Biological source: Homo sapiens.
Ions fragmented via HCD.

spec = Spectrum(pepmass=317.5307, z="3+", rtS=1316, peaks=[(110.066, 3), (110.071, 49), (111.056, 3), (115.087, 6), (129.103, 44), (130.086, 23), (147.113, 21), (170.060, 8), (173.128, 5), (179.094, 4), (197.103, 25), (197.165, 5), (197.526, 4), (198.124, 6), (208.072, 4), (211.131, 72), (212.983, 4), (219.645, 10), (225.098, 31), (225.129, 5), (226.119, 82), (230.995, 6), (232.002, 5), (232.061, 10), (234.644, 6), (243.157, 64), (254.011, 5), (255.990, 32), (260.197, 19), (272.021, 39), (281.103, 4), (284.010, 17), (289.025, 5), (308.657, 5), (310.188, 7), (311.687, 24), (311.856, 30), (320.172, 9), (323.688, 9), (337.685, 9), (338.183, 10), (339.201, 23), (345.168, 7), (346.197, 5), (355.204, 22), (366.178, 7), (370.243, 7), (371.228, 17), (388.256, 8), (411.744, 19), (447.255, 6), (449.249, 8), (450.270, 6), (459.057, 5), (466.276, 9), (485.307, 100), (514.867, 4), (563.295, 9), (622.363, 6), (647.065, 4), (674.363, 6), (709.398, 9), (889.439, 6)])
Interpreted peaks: {"110.071": "imm. H", "129.103": "y(1)-H2O", "130.086": "y(1)-NH3", "147.113": "y(1)", "197.103": "SH-CO internal", "198.124": "PQ-CO internal", "225.098": "SH internal", "225.129": "b(4)-NH3^2", "226.119": "PQ internal", "234.644": "y(4)-NH3^2", "243.157": "y(4)^2", "260.197": "y(2)", "311.687": "y(5)^2", "311.856": "parent-NH3^3", "320.172": "ISH-H2O internal", "337.685": "b(6)-NH3^2", "338.183": "ISH internal", "339.201": "PQI internal", "346.197": "b(6)^2", "355.204": "y(6)^2", "370.243": "y(3)-H2O", "371.228": "y(3)-NH3", "388.256": "y(3)", "411.744": "y(7)^2", "449.249": "b(4)-NH3", "466.276": "b(4)", "485.307": "y(4)", "622.363": "y(5)", "674.363": "b(6)-NH3", "709.398": "y(6)"}
Sequence: KISHPQIK
P(correct): 0.99
Competing matches: none
Precursor mass error: -0.7 ppm
Intensity explained: 68%
Neutral mass: 949.570 Da